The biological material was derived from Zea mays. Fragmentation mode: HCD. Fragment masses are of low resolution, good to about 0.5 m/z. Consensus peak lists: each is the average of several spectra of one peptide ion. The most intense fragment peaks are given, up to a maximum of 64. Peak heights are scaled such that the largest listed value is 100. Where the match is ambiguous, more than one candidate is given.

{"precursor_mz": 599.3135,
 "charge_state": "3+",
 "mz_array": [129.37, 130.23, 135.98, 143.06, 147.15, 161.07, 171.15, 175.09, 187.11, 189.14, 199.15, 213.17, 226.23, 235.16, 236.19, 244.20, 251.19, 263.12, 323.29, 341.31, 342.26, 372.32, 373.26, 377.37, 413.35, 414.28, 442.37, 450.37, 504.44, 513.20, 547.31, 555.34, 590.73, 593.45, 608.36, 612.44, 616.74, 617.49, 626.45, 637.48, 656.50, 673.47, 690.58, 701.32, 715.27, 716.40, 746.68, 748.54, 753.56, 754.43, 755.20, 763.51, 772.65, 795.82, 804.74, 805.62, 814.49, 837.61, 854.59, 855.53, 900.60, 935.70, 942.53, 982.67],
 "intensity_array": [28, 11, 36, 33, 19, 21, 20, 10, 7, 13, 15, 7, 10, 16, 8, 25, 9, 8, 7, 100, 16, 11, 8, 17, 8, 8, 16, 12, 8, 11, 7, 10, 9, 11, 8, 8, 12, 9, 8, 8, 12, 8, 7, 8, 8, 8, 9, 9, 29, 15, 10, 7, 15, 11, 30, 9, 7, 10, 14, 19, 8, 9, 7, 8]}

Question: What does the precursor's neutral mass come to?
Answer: 1794.919 Da, found by subtracting 1.00728 from the m/z and multiplying the difference by 3.

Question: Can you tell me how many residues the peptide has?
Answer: Residue count: 16.

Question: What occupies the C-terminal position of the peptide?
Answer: K (lysine).

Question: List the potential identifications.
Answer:
1. STDM[Oxidation]LHLQTPTITPPK | 99%

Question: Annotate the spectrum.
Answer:
341.31  y3
804.74  y14++
753.56  y7
244.20  y2
161.07  a2
171.15  b2-H2O or y3++
147.15  y1
377.37  y7++
442.37  y4
754.43  y7 iso1
854.59  y8
189.14  b2
656.50  y6
593.45  precursor-H2O+++
555.34  y5
226.23  y2-H2O or b4++
701.32  b6
982.67  y9
612.44  b11-H2O++
323.29  y3-H2O
814.49  b7
942.53  b8

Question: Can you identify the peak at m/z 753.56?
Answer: Peak m/z 753.56 -> y7: the last 7 residues (PTITPPK), charge 1+.